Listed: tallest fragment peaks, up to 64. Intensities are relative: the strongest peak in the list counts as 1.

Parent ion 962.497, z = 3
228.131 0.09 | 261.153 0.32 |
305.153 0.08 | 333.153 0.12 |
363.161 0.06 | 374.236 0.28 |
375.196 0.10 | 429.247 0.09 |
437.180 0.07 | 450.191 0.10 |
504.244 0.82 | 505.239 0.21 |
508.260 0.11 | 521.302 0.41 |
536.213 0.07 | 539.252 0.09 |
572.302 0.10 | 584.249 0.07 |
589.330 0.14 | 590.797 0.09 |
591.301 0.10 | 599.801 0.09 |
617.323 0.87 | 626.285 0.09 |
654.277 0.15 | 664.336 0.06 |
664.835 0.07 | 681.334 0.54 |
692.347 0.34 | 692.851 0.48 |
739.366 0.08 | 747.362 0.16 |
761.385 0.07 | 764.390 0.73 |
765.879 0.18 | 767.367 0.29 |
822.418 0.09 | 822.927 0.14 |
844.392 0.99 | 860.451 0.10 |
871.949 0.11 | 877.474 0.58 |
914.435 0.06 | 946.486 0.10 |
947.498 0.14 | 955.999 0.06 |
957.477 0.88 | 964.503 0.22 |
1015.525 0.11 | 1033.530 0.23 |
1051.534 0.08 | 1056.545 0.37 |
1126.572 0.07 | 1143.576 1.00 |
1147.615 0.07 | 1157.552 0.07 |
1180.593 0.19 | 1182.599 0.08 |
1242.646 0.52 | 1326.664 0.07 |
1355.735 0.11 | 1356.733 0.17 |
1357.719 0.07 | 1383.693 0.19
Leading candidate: (+57.02)-LGFEIFLSSFQGFLVSVLYC(+57.02)FINK
Confidence in the match: 0.60
Matched peaks: b2+ = 228.13, y2+ = 261.15, int FQG = 333.15, int SFQ = 363.16, y3+ = 374.24, b3+ = 375.20, int LYC(+57.02) = 437.18, int SSFQ = 450.19, b4+ = 504.24, y4+ = 521.30, int LYC(+57.02)F = 584.25, a5+ = 589.33, b5+ = 617.32, y5+ = 681.33, b6+ = 764.39, y6+ = 844.39, b7+ = 877.47, b8-H2O+ = 946.49, y7+ = 957.48, b8+ = 964.50, b9-H2O+ = 1033.53, b9+ = 1051.53, y8+ = 1056.55, y19-NH3++ = 1126.57, y9+ = 1143.58, b10-H2O+ = 1180.59, y10+ = 1242.65, b11+ = 1326.66, y11+ = 1355.74, y11+ isotope = 1356.73, b12+ = 1383.69

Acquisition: The sample was sourced from Homo sapiens. enzyme=trypsin.